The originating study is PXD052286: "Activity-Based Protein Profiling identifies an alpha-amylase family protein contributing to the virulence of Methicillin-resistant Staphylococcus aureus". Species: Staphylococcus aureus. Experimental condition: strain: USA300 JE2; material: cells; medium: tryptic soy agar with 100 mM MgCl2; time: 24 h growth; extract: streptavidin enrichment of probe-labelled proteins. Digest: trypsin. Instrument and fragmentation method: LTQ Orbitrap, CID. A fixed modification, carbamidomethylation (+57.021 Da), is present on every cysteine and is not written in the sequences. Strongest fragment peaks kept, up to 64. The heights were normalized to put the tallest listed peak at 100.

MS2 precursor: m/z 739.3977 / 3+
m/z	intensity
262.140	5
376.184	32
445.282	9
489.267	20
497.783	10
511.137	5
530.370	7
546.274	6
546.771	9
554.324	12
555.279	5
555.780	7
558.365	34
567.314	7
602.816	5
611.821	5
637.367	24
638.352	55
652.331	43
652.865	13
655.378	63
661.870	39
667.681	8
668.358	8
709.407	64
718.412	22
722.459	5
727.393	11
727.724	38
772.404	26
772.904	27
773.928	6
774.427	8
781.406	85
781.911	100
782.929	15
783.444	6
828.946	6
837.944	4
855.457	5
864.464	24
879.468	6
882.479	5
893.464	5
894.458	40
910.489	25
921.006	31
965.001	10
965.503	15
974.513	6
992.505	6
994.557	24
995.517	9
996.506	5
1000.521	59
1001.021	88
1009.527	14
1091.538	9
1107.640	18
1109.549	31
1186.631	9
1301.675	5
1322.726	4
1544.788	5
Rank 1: VVAGNTIPELINTIEYLNDK
How sure: near certain
Modified residues: none
Calculated monoisotopic mass: 2215.1736 Da
Mass error: -1.1 ppm
Bond coverage: 11 of 19
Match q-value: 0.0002
Neutral mass: 2215.171 Da
Residues whose order the peaks leave open: A3-T6, P8-E9, N12-T13, I14-E15, D19-K20
Annotation: 262.140 -> y2 | 376.184 -> y3 | 489.267 -> y4 | 546.274 -> y9-H2O 2+ | 555.279 -> y9 2+ | 567.314 -> internal-PELIN | 602.816 -> y10-H2O 2+ | 611.821 -> y10 2+ | 637.367 -> b7-H2O | 638.352 -> b7-NH3 | 652.331 -> y5 | 655.378 -> b7 | 668.358 -> y11 2+ | 772.404 -> y13-H2O 2+ | 772.904 -> y13-NH3 2+ | 781.406 -> y13 2+ | 781.911 -> y13 2+ isotope | 828.946 -> y14-H2O 2+ | 837.944 -> y14 2+ | 879.468 -> y15-H2O 2+ | 894.458 -> y7 | 965.001 -> y17-H2O 2+ | 965.503 -> y17-NH3 2+ | 994.557 -> b10 | 1000.521 -> y18-H2O 2+ | 1001.021 -> y18-NH3 2+ | 1009.527 -> y18 2+ | 1091.538 -> y9-H2O | 1107.640 -> b11 | 1109.549 -> y9 | 1322.726 -> b13 | 1544.788 -> y13-NH3